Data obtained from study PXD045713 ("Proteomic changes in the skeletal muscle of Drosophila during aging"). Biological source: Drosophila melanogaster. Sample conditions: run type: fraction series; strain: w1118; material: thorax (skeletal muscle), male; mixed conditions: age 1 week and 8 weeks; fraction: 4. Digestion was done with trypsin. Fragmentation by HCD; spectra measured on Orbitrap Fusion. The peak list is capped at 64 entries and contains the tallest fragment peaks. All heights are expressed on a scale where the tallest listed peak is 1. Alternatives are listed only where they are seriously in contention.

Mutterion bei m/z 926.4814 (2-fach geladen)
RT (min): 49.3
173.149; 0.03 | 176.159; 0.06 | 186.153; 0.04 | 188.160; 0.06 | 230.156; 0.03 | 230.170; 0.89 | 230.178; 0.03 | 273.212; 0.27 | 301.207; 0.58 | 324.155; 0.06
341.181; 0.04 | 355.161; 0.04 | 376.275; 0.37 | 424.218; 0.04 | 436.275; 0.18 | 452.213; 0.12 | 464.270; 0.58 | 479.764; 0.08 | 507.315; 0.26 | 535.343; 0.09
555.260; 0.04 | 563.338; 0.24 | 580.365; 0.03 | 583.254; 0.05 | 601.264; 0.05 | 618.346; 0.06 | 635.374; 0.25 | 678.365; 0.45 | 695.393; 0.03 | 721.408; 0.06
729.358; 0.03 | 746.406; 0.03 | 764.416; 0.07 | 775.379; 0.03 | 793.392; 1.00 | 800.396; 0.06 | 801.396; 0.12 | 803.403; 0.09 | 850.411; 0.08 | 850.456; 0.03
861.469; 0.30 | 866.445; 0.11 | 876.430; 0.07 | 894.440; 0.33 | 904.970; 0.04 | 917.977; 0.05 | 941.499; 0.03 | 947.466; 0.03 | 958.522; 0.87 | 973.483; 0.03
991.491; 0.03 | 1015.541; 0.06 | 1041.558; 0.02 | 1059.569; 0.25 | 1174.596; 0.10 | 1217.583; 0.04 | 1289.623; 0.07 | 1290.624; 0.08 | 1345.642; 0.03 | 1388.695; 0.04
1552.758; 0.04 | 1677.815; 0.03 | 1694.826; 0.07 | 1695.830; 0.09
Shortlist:
1. (tmt)-AYVDDTPPEQMK(tmt) | almost certain
Elemental formula: C76[13C]8H132N16[15N]2O26S; Backbone bonds with an ion: 11 of 11; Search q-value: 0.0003; Protein match: Bifunctional glutamate/proline--tRNA ligase (GluProRS, P28668); Position in protein: 295-306; Precursor neutral mass: 1850.948 Da; Stretches of unproven order: none
Peak assignments:
- whole tag, 230.170
- a_1+, 273.212
- b_1+, 301.207
- internal PPE, 324.155
- internal PEQ, 355.161
- y_1+, 376.275
- a_2+, 436.275
- internal PPEQ, 452.213
- b_2+, 464.270
- y_6++, 479.764
- y_2+, 507.315
- a_3+, 535.343
- b_3+, 563.338
- internal PPEQM, 583.254
- y_3-NH3+, 618.346
- y_3+, 635.374
- b_4+, 678.365
- y_4-H2O+, 746.406
- y_4+, 764.416
- b_5-H2O+, 775.379
- b_5+, 793.392
- y_5+, 861.469
- a_6+, 866.445
- b_6-H2O+, 876.430
- b_6+, 894.440
- y_6-NH3+, 941.499
- y_6+, 958.522
- b_7-H2O+, 973.483
- b_7+, 991.491
- y_7-H2O+, 1041.558
- y_7+, 1059.569
- y_8+, 1174.596
- b_9+, 1217.583
- y_9+, 1289.623
- y_9+ isotope, 1290.624
- b_10+, 1345.642
- y_10+, 1388.695